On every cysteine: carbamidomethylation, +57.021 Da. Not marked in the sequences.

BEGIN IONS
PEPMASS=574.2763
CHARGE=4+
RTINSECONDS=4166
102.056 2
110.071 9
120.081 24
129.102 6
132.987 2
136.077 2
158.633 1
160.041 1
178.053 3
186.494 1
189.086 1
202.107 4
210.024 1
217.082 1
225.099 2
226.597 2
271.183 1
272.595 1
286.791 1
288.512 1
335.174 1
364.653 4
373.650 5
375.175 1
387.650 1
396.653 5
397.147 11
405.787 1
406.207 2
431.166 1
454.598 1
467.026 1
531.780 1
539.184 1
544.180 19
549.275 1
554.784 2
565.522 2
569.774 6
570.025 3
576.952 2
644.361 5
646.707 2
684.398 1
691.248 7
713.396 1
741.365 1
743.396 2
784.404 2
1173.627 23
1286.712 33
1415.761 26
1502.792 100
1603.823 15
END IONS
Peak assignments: 102.056 immonium E, 110.071 immonium H, 120.081 immonium F, 189.086 int. TS, 217.082 int. SE, 225.099 b2, 272.595 b5++, 387.650 b7-H2O++, 396.653 b7++, 397.147 b4, 431.166 b8-H2O++, 544.180 b5, 569.774 precursor-H2O++++, 570.025 precursor-NH3++++, 691.248 b6, 743.396 y13-NH3++, 1173.627 y10, 1286.712 y11, 1415.761 y12, 1502.792 y13, 1603.823 y14
Best hit: HSDGM(ox)FTSELSRLQDSARLQ
Match confidence: 0.90
Other possibilities: n/a
Calculated monoisotopic mass: 2293.0757 Da | Precursor error: +0.2 ppm | Bond coverage: 8 of 19 | Protein: Secretin (Sct, Q08535) | Residues: 32-51 | Protein's organism: Mus musculus | Measured neutral mass: 2293.076 Da | Residues whose order the peaks leave open: H1-S2, D3-G4, S11-Q20

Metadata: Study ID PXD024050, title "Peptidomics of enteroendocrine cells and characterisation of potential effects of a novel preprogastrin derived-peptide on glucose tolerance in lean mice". Material from Mus musculus was analysed. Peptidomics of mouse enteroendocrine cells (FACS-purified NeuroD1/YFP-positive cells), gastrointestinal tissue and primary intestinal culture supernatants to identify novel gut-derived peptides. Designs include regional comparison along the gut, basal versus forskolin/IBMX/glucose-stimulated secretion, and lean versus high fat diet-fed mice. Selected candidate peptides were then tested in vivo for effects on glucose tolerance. FACS-sorted cells or tissue homogenised in 6 M guanidine HCl, 80% acetonitrile precipitation, HLB µElution SPE, reduction and alkylation; nano-flow LC-MS/MS on Q Exactive Plus, data-dependent acquisition, PEAKS identification. Sample preparation did not include digestion with a protease.